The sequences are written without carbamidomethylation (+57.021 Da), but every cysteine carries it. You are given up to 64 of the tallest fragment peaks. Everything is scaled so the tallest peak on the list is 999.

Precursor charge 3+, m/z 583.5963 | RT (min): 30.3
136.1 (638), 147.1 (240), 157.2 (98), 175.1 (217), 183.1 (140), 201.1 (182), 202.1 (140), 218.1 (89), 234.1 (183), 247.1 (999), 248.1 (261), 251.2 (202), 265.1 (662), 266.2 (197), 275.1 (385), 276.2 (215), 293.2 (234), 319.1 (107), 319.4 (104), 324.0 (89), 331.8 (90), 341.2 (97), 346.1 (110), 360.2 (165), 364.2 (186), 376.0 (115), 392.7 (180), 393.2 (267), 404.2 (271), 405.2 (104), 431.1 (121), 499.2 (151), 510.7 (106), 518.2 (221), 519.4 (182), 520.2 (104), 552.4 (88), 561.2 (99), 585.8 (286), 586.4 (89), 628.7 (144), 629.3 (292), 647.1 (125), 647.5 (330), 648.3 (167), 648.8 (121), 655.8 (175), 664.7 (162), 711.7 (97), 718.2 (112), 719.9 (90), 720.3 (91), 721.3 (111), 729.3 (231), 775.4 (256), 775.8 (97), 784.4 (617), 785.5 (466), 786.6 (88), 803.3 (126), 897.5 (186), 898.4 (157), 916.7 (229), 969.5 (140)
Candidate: EYEASSNAIHEGGQTR [near certain, 99%]
Modified residues: none | Precursor error: -5.2 ppm | Cleavages seen: 9 of 15 | Order not fixed by the main ion series: E1-Y2, E3-A4, S5-A8
Labelled peaks: 136.1: Y immonium | 175.1: y1 | 247.1: b4++ | 265.1: a2 | 275.1: b2-H2O | 276.2: y2 | 293.2: b2 | 392.7: y7++ | 404.2: y3 | 405.2: y3 M+1 | 518.2: y5 | 629.3: y6-H2O or y12++ | 647.5: y6 | 648.3: y6 M+1 | 784.4: y7 | 897.5: y8

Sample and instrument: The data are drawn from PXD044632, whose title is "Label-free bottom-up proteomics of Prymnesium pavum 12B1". This one is from Prymnesium parvum. Sample details: strain: 12B1; material: lyophilized cell pellet; extract: tryptic peptides (urea/SDS lysate). Proteins were cut into peptides with trypsin. Which instrument and fragmentation? Orbitrap Fusion and HCD. Fragment masses are of low resolution, good to about 0.5 m/z.